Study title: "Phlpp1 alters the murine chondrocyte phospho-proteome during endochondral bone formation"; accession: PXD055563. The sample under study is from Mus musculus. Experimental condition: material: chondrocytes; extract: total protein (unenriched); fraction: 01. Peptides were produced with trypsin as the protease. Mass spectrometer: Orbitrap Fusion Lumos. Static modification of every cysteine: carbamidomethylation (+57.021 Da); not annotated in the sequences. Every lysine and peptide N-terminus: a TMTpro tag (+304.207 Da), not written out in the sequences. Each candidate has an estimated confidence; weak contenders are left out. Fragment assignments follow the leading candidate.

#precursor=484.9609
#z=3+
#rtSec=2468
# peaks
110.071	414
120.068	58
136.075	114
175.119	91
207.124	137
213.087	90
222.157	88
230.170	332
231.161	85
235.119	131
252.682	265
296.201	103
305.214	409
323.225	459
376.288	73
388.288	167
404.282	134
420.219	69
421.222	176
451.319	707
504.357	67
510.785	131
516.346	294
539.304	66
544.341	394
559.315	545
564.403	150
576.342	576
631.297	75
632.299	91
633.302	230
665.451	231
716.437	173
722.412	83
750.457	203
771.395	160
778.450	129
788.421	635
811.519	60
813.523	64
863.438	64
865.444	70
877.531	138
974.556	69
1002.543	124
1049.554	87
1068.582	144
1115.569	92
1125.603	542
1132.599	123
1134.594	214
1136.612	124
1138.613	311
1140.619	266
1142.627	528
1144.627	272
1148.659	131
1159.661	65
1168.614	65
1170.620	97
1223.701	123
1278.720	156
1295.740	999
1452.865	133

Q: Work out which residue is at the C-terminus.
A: K, lysine.

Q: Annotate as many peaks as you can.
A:
mz,ion
451.319,y1
564.403,y2
665.451,y3
877.531,y5
231.161,b1++
576.342,b2
788.421,b4
974.556,y6-H2O
559.315,b2-NH3
771.395,b4-NH3
1452.865,p
305.214,intact tag

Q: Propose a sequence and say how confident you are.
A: RDPDTLK, high

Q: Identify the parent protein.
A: Inositol monophosphatase 2 (Impa2, Q91UZ5), residues 180 to 186.

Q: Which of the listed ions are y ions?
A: y1, y2, y3 and y5.

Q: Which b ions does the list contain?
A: b1, b2 and b4.

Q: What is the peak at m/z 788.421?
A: It is b4 at m/z 788.421: the first 4 residues (RDPD), charge 1+.